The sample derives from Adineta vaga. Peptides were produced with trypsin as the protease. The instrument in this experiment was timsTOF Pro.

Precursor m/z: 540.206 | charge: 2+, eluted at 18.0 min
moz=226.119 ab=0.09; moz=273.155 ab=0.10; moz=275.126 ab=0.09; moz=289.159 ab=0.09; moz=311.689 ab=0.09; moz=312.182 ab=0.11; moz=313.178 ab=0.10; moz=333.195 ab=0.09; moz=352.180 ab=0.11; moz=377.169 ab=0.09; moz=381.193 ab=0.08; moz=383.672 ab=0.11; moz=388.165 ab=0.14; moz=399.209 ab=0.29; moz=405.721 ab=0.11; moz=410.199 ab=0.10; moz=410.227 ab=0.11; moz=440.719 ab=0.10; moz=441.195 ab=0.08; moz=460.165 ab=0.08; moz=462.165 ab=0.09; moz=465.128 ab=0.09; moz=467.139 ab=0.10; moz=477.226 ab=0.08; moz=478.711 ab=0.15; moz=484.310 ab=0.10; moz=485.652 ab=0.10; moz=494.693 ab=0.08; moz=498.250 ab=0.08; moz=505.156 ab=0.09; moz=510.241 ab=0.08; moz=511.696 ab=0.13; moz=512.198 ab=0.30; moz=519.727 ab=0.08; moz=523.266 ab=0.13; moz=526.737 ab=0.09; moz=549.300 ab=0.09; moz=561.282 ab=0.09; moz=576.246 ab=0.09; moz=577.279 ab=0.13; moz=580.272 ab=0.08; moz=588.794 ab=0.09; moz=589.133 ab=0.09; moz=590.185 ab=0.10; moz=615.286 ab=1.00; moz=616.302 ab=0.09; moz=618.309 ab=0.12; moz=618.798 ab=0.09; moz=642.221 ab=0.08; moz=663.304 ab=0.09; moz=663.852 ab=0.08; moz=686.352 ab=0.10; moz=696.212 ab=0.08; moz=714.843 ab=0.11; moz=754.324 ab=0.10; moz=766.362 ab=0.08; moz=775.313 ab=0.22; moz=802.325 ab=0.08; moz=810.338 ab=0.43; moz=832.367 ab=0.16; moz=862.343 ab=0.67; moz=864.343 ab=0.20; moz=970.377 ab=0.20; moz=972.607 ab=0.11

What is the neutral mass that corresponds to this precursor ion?
It comes to 1078.397 Da, via (m/z − 1.00728) × 2.

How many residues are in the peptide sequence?
A total of 9 residues.

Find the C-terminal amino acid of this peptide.
The residue is arginine (R).

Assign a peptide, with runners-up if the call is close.
#1 GC(cam)SC(cam)SESHR (near certain, 99%)

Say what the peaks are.
- 615.286: y5
- 862.343: y7
- 399.209: y3
- 775.313: y6
- 388.165: y6++
- 511.696: y8++
- 312.182: y2
- 465.128: b4
- 381.193: y3-H2O
- 510.241: y4-H2O

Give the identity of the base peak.
m/z 615.286 is due to y5, that is, the last 5 residues (SESHR), charge 1+.

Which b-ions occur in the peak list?
b4.

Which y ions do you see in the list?
y2, y3, y5, y6, y7 and y8.

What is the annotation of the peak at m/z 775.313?
The peak at m/z 775.313 is assigned to y6, which represents the last 6 residues (CSESHR), charge 1+.